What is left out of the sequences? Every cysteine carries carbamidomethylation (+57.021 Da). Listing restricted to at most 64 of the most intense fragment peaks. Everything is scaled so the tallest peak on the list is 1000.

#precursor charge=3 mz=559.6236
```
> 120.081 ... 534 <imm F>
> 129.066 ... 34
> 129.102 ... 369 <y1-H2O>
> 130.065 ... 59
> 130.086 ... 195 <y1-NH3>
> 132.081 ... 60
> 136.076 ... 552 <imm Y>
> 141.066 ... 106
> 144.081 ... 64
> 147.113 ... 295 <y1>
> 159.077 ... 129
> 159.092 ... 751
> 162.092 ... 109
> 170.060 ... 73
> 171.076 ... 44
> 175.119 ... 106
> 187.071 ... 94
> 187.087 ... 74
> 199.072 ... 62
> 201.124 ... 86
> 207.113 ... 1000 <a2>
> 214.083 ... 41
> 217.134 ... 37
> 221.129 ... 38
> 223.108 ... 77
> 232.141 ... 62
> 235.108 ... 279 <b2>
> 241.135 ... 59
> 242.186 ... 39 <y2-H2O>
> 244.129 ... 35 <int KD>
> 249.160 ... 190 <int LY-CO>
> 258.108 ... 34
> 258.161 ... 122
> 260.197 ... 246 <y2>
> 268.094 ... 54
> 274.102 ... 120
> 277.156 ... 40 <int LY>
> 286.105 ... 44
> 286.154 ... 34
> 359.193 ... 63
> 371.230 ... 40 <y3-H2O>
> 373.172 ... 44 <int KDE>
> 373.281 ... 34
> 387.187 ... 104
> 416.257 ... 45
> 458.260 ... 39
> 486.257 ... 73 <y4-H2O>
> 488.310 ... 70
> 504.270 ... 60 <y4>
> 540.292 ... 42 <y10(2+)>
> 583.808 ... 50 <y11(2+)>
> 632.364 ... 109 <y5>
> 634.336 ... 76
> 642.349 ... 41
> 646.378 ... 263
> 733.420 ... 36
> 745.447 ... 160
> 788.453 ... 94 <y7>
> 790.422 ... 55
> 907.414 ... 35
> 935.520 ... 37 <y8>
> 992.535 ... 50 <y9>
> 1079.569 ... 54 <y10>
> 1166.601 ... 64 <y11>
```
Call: SFLYSSGFGVKDEIK (0.99)
Molecular formula: C78H117N17O24 | Calculated mass: 1675.8457 Da | Precursor error: +1.9 ppm | Explained intensity: 56% | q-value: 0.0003 | Protein's organism: Treponema denticola | Observed mass: 1675.849 Da | Order taken from the database: S1-F2, L3-Y4, G9-V10, D12-E13

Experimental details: This sample is of Treponema denticola ATCC 35405 origin. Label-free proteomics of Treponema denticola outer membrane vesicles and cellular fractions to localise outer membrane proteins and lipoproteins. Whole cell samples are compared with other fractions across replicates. Peptides were generated by digestion with trypsin. The spectra come from Q Exactive, and fragmentation was by HCD.